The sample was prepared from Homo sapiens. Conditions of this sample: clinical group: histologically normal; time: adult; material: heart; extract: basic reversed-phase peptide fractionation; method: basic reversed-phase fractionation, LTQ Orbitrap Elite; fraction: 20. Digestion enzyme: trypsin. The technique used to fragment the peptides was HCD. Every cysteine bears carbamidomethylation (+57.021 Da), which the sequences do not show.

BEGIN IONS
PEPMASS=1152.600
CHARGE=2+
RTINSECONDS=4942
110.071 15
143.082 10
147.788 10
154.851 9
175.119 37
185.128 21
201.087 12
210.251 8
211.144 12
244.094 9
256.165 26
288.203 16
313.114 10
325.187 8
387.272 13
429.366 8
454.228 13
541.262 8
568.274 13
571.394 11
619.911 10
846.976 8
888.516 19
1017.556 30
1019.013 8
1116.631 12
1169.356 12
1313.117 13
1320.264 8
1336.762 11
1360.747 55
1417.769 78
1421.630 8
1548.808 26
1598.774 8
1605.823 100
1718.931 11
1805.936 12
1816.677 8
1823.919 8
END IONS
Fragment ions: internal-AA = 143.082; y1 = 175.119; b2 = 185.128; internal-AE = 201.087; internal-EN = 244.094; b3 = 256.165; y2 = 288.203; y3 = 387.272; b6-H2O = 568.274; y5 = 571.394; y8 = 888.516; y9 = 1017.556; y10 = 1116.631; y12 = 1360.747; y13 = 1417.769; y14 = 1548.808; y15 = 1605.823; y17 = 1805.936
Likeliest peptide: IAAENSIGMGPFVETSEALVIR
Probability correct: 0.99
Monoisotopic mass: 2303.1831 Da; Matched intensity: 70%; Protein: Titin (TTN, Q8WZ42); Protein's organism: Homo sapiens